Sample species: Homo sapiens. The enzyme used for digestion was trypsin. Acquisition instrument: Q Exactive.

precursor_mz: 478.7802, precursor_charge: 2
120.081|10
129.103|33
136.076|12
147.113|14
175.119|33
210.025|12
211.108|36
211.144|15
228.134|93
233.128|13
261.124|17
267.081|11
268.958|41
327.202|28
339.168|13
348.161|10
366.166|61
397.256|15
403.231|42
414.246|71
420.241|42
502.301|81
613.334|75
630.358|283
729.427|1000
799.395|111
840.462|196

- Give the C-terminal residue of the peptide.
  Residue: arginine (R).

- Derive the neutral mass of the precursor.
  Mass (neutral) 955.546 Da, computed as (m/z − 1.00728) × 2.

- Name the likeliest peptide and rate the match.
  1. VQVQVVER: 99%

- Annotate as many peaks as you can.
  175.12	y1 +R
403.23	y3 +VE
502.30	y4 +V
630.36	y5 +Q
729.43	y6 +V
228.13	b2 +VQ
327.20	b3 +V
613.33	y5-NH3
840.46	y7-NH3
420.24	y7-H2O 2+
211.11	b2-NH3

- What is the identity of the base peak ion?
  The peak at m/z 729.427 is the ion y6, which here means the last 6 residues (VQVVER), charge 1+.